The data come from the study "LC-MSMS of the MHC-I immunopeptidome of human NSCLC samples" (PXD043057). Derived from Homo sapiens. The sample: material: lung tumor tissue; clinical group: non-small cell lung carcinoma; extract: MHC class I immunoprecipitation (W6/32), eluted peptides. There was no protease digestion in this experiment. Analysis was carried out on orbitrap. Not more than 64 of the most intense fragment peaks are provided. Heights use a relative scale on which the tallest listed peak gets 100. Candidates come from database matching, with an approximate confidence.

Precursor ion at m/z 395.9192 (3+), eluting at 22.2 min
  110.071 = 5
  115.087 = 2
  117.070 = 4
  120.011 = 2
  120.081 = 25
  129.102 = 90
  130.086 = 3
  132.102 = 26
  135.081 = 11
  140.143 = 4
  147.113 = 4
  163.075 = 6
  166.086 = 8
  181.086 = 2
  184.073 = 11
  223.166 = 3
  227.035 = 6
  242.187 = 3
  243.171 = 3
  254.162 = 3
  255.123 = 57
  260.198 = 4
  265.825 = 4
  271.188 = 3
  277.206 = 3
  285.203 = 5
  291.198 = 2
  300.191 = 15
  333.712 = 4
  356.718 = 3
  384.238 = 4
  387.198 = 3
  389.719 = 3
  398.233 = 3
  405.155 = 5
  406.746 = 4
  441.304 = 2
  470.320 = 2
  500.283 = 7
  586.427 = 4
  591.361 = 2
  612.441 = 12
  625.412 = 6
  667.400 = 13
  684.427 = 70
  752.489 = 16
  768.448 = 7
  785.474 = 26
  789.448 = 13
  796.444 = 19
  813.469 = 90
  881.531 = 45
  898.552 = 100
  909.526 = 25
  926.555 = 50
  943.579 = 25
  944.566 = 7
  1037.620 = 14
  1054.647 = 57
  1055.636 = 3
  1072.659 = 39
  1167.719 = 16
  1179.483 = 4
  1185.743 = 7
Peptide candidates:
* RRKKDELKL, 0.90
* RKRKDIEKL, 0.05
Modifications: none
Formula: C51H96N18O14
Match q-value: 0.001
Protein: Tyrosine-protein kinase Fer (FER, P16591)
Fragment assignments, assuming the first: y1 at 132.102, y2-H2O at 242.187, y2-NH3 at 243.171, y2 at 260.198, b4++ at 285.203, b5-H2O++ at 333.712, b6-H2O++ at 398.233, b3 at 441.304, b5-NH3 at 667.400, b5 at 684.427, a6 at 785.474, b6-NH3 at 796.444, b6 at 813.469, a7 at 898.552, b7-NH3 at 909.526, b7 at 926.555, b8-NH3 at 1037.620, b8 at 1054.647, p at 1185.743